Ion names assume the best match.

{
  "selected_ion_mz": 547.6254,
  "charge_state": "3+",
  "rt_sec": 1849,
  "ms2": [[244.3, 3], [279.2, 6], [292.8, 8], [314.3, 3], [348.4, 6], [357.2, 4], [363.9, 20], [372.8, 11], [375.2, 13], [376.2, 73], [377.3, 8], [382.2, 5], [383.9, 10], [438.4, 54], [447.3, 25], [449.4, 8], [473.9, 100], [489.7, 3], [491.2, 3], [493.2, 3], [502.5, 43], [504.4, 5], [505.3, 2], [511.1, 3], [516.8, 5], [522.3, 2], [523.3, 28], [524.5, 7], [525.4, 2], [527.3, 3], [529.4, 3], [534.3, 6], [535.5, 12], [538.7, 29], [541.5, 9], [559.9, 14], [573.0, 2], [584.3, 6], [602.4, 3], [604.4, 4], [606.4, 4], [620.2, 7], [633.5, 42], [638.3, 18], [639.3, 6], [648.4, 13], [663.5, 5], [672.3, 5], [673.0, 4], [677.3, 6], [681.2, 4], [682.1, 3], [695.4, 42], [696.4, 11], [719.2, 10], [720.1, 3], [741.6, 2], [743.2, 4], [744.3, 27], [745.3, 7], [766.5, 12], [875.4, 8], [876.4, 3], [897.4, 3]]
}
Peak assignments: 376.2 y1, 523.3 y2, 638.3 y3, 695.4 y4, 766.5 y5, 383.9 y5 2+, 897.4 y6, 449.4 y6 2+, 447.3 b2, 744.3 b5, 372.8 b5 2+, 875.4 b6, 438.4 b6 2+, 473.9 b7 2+, 502.5 b8 2+, 559.9 b9 2+, 633.5 b10 2+, 363.9 b5-H2O 2+, 377.3 y1 iso1, 524.5 y2 iso1, 639.3 y3 iso1, 696.4 y4 iso1, 745.3 b5 iso1, 876.4 b6 iso1
Top hit: [TMT6plex]-GC[Carbamidomethyl]PTVMAGDFK[TMT6plex] (0.90)
Modified residues: a TMT 6/10/11-plex tag on the N-terminus, carbamidomethylation on C2 and a TMT 6/10/11-plex tag on K11; Molecular formula: C66[13C]8H119N15[15N]2O20S2; Monoisotopic mass: 1639.8468 Da; Mass error: +4.6 ppm; Matched intensity: 72%; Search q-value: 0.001; Protein's organism: Homo sapiens

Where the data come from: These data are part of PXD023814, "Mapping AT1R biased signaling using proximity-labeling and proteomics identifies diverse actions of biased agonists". Organism of origin: Homo sapiens. Experimental condition: material: cells (streptavidin-enriched proximity-labeled proteins); genotype: doxycycline-inducible AT1R-APEX overexpression; extract: biotin-streptavidin enrichment; method: TMT multiplexed labeling, Orbitrap. Cleavage enzyme: trypsin. Fragmentation | CID. Fragment tolerance: 0.5 m/z.